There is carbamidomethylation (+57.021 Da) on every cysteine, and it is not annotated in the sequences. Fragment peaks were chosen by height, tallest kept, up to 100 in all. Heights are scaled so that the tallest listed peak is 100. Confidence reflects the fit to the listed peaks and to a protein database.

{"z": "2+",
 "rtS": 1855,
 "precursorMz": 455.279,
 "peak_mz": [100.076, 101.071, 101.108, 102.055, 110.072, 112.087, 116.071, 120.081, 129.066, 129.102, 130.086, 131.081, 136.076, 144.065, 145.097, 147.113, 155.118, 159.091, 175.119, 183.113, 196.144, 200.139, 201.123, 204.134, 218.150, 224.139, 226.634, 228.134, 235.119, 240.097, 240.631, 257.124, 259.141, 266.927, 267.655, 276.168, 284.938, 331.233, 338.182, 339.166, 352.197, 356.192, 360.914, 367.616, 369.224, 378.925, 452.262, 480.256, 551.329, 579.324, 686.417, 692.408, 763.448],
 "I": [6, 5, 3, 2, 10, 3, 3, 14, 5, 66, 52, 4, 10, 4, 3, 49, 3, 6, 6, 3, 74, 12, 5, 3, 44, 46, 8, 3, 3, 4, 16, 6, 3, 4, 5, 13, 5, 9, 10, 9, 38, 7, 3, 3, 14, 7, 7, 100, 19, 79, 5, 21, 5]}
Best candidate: no peptide assigned
Neutral mass: 908.543 Da

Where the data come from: Species of origin: Mus musculus. The sample: strain: CD1; material: plasma; extract: heparin-bound fraction; health: normal pancreas. Proteolysis was carried out with trypsin. For these measurements the instrument was Q Exactive.